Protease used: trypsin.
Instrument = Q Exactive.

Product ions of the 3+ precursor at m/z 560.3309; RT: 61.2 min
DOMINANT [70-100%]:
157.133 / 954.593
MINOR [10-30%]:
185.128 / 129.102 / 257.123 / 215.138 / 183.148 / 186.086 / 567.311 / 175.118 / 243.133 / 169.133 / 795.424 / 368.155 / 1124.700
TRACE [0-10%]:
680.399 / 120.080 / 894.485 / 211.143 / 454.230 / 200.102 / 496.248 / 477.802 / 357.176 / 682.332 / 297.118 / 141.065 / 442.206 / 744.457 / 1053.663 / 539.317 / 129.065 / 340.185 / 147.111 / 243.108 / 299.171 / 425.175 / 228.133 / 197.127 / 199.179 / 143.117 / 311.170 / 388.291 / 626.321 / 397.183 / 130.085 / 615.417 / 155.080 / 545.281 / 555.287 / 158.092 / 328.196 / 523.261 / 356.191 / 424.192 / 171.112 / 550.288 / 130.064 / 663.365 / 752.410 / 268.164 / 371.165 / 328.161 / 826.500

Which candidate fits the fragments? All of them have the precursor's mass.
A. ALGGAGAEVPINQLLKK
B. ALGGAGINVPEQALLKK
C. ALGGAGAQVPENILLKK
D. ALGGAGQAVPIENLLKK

D; ALGGAGQAVPIENLLKK.

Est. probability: 99%
Ion assignments: [(147.111, "y1"), (388.291, "y3"), (615.417, "y5"), (744.457, "y6"), (954.593, "y8"), (477.802, "y8^2"), (1053.663, "y9"), (1124.700, "y10"), (185.128, "b2"), (299.171, "b4"), (555.287, "b7"), (626.321, "b8"), (129.102, "y1-H2O"), (130.085, "y1-NH3"), (157.133, "a2"), (186.086, "internal GGA"), (228.133, "internal LGG"), (243.108, "internal GGAG"), (257.123, "internal AGQ"), (268.164, "internal AVP"), (328.161, "internal AGQA"), (340.185, "internal PIE"), (356.191, "internal GQAV"), (357.176, "internal IEN"), (454.230, "internal PIEN"), (567.311, "internal PIENL"), (680.399, "internal PIENLL")]
Looks chimeric with: LEELAQVVLHQANGR/3 at m/z 559.64, with y1 175.118, b2 243.133, y5 545.281, y6 682.332, y7 795.424, y8 894.485